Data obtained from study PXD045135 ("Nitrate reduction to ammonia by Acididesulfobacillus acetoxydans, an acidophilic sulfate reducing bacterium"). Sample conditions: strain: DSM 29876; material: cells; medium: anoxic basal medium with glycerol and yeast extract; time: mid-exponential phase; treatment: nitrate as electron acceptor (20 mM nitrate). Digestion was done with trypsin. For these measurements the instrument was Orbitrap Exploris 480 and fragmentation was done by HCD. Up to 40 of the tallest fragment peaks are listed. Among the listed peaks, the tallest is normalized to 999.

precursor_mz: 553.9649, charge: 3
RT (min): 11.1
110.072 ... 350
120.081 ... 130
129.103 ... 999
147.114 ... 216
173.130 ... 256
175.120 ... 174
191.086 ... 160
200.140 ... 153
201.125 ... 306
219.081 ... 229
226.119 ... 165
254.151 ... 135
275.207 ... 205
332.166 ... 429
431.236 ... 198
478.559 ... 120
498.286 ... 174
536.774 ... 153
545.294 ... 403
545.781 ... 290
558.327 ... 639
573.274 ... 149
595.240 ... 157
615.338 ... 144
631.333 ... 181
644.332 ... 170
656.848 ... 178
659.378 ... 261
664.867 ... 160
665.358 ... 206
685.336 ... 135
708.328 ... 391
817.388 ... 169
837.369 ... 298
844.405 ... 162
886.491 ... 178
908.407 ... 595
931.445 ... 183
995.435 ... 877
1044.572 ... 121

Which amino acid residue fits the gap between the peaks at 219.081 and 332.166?
Observed difference: 113.085. Matching residue: leucine or isoleucine (L/I). Residue mass: 113.084.

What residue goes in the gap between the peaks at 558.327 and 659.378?
Measured gap 101.051 versus residue mass 101.048: a match to threonine (T).

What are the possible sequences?
* M[Oxidation]AIVGQSANLTPADKK, high

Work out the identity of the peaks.
m/z 129.103: y1-H2O
m/z 147.114: y1
m/z 191.086: a2
m/z 219.081: b2
m/z 275.207: y2
m/z 332.166: b3
m/z 431.236: b4
m/z 558.327: y5
m/z 615.338: y12++
m/z 659.378: y6
m/z 664.867: y13++
m/z 685.336: b7-H2O
m/z 1044.572: y10
Likely co-fragmented peptide: ISAELDM[Oxidation]EGK (2+, m/z 554.77): b2 201.125, y5 595.240, y6 708.328, y7 837.369, y8 908.407